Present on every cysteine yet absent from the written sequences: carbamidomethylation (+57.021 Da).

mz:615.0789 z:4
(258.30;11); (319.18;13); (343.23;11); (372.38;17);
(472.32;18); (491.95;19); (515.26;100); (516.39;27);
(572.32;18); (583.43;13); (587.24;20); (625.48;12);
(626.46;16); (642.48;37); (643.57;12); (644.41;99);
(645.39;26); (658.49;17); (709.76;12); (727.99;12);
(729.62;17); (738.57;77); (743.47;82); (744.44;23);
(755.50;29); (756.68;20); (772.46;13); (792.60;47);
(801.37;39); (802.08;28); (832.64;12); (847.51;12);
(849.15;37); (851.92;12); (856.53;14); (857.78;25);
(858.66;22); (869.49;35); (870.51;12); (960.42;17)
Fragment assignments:
m/z 319.18: y3 +N[+0.9840]GK
m/z 515.26: y5 +PV
m/z 258.30: y5 2+
m/z 644.41: y6 +E
m/z 743.47: y7 +V
m/z 372.38: y7 2+
m/z 856.53: y8 +I
m/z 738.57: y15 2+
m/z 851.92: y17 2+ +NL
m/z 343.23: b4
m/z 642.48: b7 +SLV
m/z 755.50: b8 +I
m/z 869.49: b9 +N
m/z 801.37: b17 2+
m/z 729.62: y15-H2O 2+
m/z 583.43: b13-H2O 2+
m/z 792.60: b17-H2O 2+
m/z 849.15: b18-H2O 2+
m/z 516.39: y5 M+1
m/z 643.57: b7 M+1
m/z 645.39: y6 M+1
m/z 744.44: y7 M+1
m/z 870.51: b9 M+1
Putative peptide: DGAVSLVINLGSGAFEAIVEPVN[+0.9840]GK
P(correct): 0.85
Chemical formula: C109H177N27O37; Theoretical neutral mass: 2456.2799 Da; Precursor mass error: +2.7 ppm; Explained intensity: 73%; Cleavages seen: 10 of 24; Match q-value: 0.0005; Precursor neutral mass: 2456.286 Da; Order not shown by the fragments: D1-V4, S5-V7, G11-A17, P21-V22, N23-K25

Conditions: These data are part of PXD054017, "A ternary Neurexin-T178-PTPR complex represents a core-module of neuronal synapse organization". Species in the dataset: Mus musculus and Rattus norvegicus. Sample details: material: brain membrane fraction; treatment: affinity purification with anti-NRX1-3; method: Orbitrap Elite, CID top10. The proteins had been digested by trypsin. Fragmentation was carried out by CID. Fragments were measured at unit resolution, so match them within 0.5 m/z.